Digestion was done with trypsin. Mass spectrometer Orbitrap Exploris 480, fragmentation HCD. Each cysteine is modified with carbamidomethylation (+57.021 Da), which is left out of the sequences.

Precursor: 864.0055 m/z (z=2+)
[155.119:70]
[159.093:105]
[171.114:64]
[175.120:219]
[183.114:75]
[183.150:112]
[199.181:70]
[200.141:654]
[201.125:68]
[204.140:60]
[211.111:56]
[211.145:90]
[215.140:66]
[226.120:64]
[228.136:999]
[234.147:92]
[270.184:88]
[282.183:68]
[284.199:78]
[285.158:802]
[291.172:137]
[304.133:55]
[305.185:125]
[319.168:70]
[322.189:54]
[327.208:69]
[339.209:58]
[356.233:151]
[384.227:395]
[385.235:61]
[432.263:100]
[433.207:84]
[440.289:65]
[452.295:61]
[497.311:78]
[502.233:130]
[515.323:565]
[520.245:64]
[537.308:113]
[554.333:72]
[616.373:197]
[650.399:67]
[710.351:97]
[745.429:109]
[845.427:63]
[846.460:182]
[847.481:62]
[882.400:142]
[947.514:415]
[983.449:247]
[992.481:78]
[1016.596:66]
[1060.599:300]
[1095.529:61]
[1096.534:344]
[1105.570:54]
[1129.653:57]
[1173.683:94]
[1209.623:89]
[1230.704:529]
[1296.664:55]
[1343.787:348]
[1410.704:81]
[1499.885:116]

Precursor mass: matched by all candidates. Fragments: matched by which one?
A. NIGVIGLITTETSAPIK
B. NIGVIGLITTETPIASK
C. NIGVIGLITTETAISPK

Choice B, NIGVIGLITTETPIASK.

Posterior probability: 99%
Ions assigned:
IG internal: 171.114
PI-CO internal: 183.150
a2+: 200.141
b2-NH3+: 211.111
PI internal: 211.145
IT internal: 215.140
b2+: 228.136
y2+: 234.147
IGV internal: 270.184
PIA internal: 282.183
IGL internal: 284.199
b3+: 285.158
y3+: 305.185
GVIG internal: 327.208
a4+: 356.233
b4+: 384.227
b5+: 497.311
y5+: 515.323
b6-NH3+: 537.308
b6+: 554.333
y6+: 616.373
b7-NH3+: 650.399
y8+: 846.460
y9+: 947.514
y10+: 1060.599
y11+: 1173.683
y12+: 1230.704
y13+: 1343.787
y15+: 1499.885